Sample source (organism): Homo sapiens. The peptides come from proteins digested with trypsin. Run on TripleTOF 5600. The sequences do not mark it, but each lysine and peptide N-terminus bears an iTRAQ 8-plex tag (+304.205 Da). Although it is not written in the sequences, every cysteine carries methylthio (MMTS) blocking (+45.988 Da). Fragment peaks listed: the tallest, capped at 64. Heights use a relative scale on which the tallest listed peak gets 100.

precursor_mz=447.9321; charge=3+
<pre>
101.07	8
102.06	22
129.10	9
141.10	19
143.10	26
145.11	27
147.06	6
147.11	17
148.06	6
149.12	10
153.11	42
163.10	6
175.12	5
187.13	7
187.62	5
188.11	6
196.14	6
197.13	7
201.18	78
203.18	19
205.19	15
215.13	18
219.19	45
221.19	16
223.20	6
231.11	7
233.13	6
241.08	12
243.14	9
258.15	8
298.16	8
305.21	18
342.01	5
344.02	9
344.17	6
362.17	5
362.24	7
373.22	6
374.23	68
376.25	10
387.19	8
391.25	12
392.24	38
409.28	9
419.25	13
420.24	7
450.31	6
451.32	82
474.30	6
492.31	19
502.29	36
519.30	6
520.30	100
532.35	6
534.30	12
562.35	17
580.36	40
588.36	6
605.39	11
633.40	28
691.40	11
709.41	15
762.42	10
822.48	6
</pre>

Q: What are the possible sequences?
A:
1) GSALEEK: 95%

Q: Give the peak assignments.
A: 451.32 = y1, 580.36 = y2, 709.41 = y3, 822.48 = y4, 362.24 = b1, 520.30 = b3, 633.40 = b4, 762.42 = b5, 562.35 = y2-H2O, 691.40 = y3-H2O, 502.29 = b3-H2O, 492.31 = a3, 605.39 = a4, 102.06 = imm E, 305.21 = cleaved tag

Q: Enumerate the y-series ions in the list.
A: y1, y2, y3 and y4.